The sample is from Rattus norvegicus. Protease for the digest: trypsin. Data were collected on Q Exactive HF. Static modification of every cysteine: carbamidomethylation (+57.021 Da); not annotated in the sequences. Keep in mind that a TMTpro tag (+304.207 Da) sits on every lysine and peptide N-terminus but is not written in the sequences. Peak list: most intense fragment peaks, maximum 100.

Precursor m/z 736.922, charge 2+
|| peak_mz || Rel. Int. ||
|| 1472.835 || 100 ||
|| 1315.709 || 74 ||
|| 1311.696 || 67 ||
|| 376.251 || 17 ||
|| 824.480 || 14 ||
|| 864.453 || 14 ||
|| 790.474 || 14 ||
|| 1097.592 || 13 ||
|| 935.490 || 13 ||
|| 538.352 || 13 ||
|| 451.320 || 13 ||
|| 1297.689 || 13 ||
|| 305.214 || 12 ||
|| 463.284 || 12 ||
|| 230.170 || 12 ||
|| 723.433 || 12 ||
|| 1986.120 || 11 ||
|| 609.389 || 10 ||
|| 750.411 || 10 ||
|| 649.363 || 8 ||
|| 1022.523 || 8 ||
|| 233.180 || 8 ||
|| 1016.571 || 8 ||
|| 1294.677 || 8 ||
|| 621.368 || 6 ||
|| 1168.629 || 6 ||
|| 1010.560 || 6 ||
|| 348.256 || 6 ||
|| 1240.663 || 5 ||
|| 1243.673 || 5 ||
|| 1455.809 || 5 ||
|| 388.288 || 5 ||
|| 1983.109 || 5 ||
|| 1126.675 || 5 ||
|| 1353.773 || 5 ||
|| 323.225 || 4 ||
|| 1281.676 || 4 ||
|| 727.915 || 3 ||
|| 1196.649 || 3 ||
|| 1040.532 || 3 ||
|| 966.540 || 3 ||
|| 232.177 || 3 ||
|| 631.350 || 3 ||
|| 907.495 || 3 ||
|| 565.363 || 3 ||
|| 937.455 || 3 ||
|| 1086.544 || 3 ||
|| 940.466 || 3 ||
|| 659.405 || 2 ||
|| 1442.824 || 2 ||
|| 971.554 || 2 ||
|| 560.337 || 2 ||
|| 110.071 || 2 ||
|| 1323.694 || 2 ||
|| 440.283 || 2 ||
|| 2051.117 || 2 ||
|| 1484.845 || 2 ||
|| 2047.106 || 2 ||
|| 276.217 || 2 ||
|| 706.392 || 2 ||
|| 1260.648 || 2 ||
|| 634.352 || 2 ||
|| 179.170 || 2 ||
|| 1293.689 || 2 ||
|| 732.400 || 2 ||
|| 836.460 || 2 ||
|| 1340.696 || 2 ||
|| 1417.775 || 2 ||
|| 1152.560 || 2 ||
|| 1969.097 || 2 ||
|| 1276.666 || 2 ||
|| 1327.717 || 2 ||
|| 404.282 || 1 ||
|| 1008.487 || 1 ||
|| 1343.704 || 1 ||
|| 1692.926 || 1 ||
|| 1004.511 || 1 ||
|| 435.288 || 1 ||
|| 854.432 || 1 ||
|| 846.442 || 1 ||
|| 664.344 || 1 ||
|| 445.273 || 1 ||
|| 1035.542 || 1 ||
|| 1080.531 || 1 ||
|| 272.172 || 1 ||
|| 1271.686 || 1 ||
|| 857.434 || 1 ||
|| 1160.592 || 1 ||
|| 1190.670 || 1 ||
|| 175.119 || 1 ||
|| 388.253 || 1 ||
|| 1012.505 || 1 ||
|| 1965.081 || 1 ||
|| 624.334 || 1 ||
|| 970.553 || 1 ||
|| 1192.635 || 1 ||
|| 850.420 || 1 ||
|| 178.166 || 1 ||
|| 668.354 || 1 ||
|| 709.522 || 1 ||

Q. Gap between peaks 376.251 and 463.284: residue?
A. That is a gap of 87.033, so it matches serine (S) (residue mass 87.032).

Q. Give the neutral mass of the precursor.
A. Computed: 1471.829 Da. Method: (m/z − 1.00728) × 2.

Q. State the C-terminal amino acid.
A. Lysine, written K.

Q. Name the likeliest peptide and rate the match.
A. ASWTNASK
Conf.: confident

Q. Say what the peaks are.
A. 305.214 (intact tag); 348.256 (a1); 376.251 (b1); 435.288 (a2); 445.273 (b2-H2O); 451.320 (y1); 463.284 (b2); 538.352 (y2); 609.389 (y3); 621.368 (a3); 631.350 (b3-H2O); 649.363 (b3); 723.433 (y4); 727.915 (prec-H2O(2+)); 732.400 (b4-H2O); 750.411 (b4); 824.480 (y5); 836.460 (a5); 846.442 (b5-H2O); 864.453 (b5); 907.495 (a6); 935.490 (b6); 1004.511 (b7-H2O); 1010.560 (y6); 1022.523 (b7); 1097.592 (y7); 1472.835 (prec)

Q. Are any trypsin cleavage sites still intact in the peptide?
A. No missed sites.

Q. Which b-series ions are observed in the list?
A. b1, b2, b3, b4, b5, b6 and b7.

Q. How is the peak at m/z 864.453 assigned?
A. m/z 864.453: b5, the first 5 residues (ASWTN), charge 1+.

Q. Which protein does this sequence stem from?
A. ubiquitinyl hydrolase 1 (Usp9x, A0A0G2K2C7), residues 474 to 481 (other genes whose proteins hold it: 1).